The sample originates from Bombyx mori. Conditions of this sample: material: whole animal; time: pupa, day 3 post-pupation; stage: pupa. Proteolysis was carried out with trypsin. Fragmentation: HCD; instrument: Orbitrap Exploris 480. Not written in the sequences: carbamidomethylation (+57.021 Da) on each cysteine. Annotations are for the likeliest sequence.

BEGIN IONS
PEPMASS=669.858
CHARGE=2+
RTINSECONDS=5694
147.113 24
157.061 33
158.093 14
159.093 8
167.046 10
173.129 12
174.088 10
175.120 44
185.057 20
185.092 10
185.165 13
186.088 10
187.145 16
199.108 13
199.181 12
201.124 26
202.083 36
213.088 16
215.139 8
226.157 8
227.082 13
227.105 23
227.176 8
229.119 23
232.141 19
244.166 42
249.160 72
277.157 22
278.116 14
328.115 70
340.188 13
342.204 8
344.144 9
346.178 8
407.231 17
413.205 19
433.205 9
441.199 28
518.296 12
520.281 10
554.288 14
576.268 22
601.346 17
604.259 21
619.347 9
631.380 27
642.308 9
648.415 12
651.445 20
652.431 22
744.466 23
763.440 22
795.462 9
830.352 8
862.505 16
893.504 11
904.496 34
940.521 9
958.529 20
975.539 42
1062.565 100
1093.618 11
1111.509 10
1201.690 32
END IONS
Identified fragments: {"y1": 175.120, "y4": 518.296, "y5": 631.380, "y6": 744.466, "y7": 904.496, "y8": 975.539, "y9": 1062.565, "b2": 277.157, "y1-NH3": 158.093, "b3-H2O": 346.178, "a2": 249.160}
Shortlist: {"YLSACILETLR": 0.99}
PTMs: only the fixed ones; Formula: C59H99N15O18S; Monoisotopic mass: 1337.7013 Da; Bonds covered: 7 of 10; Observed mass: 1337.701 Da
Probable co-eluting peptide: SNPDDLYPELVDLKYPK, 3+, precursor 669.34. Ions: y1 147.113, b2 202.083, y2 244.166, y3 407.231, y5 648.415, y6 763.440, y7 862.505, y10 1201.690